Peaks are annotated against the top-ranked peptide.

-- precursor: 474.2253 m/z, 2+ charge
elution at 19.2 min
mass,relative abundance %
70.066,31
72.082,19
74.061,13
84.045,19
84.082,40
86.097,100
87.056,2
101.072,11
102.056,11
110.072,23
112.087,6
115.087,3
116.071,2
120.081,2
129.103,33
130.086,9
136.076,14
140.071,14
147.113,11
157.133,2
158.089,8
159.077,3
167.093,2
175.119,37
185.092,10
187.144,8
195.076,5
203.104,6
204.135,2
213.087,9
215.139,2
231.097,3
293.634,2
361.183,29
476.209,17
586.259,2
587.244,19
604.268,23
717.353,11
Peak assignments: 74.061: T immonium; 84.045: E-18 immonium; 86.097: L/I immonium; 101.072: Q immonium; 102.056: a1; 112.087: R-17 immonium; 175.119: y1; 187.144: TI-28 internal; 203.104: a2; 213.087: b2-18; 215.139: TI internal; 231.097: b2; 293.634: y5-18(2+); 361.183: y3; 476.209: y4; 586.259: y5-18; 587.244: y5-17; 604.268: y5; 717.353: y6
Possible peptides:
1. ETIQDGER: 0.99
Modifications: none
Molecular formula: C37H62N12O17
Precursor mass error: +0.5 ppm
Matched intensity: 58%
Precursor neutral mass: 946.436 Da

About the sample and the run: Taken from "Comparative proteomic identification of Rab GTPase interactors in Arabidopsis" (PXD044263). Species of origin: Arabidopsis thaliana. Sample details: strain: Col-0; material: roots; treatment: naphthyl acetic acid; dose: 5 µM; time: 3 days after treatment (17 days growth); medium: 0.3x Murashige and Skoog, 1% sucrose, liquid; extract: anti-GFP co-immunoprecipitation of crosslinked microsomes. For digestion, trypsin was used. Tandem mass spectra were obtained on Q Exactive.